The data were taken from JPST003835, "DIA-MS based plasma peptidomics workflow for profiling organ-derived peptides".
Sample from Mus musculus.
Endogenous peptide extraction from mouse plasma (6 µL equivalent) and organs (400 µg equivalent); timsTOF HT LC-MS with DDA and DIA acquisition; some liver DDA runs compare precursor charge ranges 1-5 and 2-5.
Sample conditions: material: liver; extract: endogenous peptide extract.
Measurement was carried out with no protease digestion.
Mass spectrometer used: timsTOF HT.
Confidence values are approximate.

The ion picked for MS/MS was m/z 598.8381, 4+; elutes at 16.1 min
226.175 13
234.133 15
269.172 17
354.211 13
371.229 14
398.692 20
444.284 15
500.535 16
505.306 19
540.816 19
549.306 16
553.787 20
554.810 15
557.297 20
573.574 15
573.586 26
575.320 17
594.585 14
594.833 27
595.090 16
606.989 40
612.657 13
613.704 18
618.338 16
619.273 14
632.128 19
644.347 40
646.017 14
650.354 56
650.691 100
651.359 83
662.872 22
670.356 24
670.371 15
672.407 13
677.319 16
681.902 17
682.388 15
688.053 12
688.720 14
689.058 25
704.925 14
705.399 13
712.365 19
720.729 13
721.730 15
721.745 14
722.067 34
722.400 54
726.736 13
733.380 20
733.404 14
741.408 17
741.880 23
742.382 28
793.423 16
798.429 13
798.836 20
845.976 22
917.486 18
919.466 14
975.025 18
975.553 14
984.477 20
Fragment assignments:
mz,ion
444.28,b4
573.57,y20⁴⁺
575.32,y15³⁺
594.59,precursor-NH3⁴⁺
594.83,precursor-NH3⁴⁺ 13C
650.35,y17³⁺
650.69,y17³⁺ 13C
688.05,y18³⁺
704.93,b12²⁺
712.37,y6
721.73,y19³⁺
722.07,y19³⁺ 13C
722.40,y19³⁺ 13C2
733.38,y13-NH3²⁺
741.88,y13²⁺
742.38,y13²⁺ 13C
798.43,y14²⁺
917.49,y16-H2O²⁺
975.03,y17²⁺
984.48,y9
Proposed sequence: TKTLPQKIQELKGSQDKHAEL
Match confidence: fairly high
Runners-up: nothing close
Chemical formula: C104H178N30O34; Monoisotopic mass: 2391.3122 Da; From protein: Pyrethroid hydrolase Ces2a (Ces2a, Q8QZR3); Protein's organism: Mus musculus; Precursor neutral mass: 2391.323 Da